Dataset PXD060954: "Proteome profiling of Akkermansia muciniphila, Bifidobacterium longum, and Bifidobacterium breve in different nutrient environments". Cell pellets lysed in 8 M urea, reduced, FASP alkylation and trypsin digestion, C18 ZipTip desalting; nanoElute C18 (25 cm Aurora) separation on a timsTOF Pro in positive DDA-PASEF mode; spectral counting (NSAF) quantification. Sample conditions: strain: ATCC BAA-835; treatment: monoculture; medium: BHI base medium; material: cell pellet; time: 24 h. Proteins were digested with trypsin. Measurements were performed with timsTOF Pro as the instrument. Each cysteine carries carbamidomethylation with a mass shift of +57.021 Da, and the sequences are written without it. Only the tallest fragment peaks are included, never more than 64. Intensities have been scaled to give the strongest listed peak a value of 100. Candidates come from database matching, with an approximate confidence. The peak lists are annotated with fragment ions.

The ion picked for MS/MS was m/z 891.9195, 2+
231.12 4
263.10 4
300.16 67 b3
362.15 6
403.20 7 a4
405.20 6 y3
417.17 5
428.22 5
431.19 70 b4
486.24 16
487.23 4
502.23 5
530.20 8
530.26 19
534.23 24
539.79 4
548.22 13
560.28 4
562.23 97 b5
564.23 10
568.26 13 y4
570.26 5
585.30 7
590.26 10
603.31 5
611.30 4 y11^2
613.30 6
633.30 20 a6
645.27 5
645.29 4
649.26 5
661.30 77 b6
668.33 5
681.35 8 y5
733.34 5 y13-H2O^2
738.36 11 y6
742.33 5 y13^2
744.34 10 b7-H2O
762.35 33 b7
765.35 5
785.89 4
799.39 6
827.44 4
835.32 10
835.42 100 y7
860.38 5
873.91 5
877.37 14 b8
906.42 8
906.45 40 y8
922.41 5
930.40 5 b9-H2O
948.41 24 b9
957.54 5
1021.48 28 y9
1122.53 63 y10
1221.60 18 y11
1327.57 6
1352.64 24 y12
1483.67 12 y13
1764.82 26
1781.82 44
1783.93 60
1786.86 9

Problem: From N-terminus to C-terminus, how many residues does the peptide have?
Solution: It contains 16 residues.

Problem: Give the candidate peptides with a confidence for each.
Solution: ADIMMVTDAPGLYEEK
Confidence: 99%

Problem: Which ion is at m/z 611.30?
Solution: The signal at m/z 611.30 is annotated y11^2: the last 11 residues (VTDAPGLYEEK), charge 2+.

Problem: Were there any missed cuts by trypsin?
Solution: None were missed.